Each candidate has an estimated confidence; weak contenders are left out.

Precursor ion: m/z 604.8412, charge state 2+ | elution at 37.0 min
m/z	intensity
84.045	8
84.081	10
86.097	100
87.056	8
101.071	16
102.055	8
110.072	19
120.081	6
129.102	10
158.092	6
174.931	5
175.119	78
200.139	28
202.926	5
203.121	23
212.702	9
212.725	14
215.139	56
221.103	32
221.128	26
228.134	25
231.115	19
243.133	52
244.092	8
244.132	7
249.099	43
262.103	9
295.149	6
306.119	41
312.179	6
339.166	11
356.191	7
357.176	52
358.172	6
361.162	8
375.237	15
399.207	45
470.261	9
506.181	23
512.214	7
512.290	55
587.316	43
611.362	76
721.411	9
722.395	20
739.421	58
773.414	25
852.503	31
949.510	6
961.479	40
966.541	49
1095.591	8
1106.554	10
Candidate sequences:
1. LENLQVLSHR | 0.99
Modifications: none
Elemental formula: C52H89N17O16
Bonds covered: 9 of 9
Source protein: Large ribosomal subunit protein uL3 (rplC, N0B3W3)
Protein positions: 30-39
Observed mass: 1207.668 Da
Fragment ions:
* 175.119 = y1
* 312.179 = y2
* 399.207 = y3
* 512.290 = y4
* 611.362 = y5
* 739.421 = y6
* 852.503 = y7
* 966.541 = y8
* 1095.591 = y9
* 243.133 = b2
* 357.176 = b3
* 470.261 = b4
* 158.092 = y1-NH3
* 295.149 = y2-NH3
* 721.411 = y6-H2O
* 722.395 = y6-NH3
* 949.510 = y8-NH3
* 339.166 = b3-H2O
* 215.139 = a2
* 200.139 = int NL-CO
* 228.134 = int NL
* 244.092 = int EN
* 356.191 = int NLQ
* 84.045 = immonium E-H2O
* 86.097 = immonium L/I
* 87.056 = immonium N
* 101.071 = immonium Q
* 102.055 = immonium E
* 110.072 = immonium H

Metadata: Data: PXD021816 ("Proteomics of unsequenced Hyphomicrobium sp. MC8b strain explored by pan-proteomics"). Sample: Hyphomicrobium sp. MC8b. The protein sample was treated with trypsin for digestion. Mass spectrometer used: Q Exactive HF.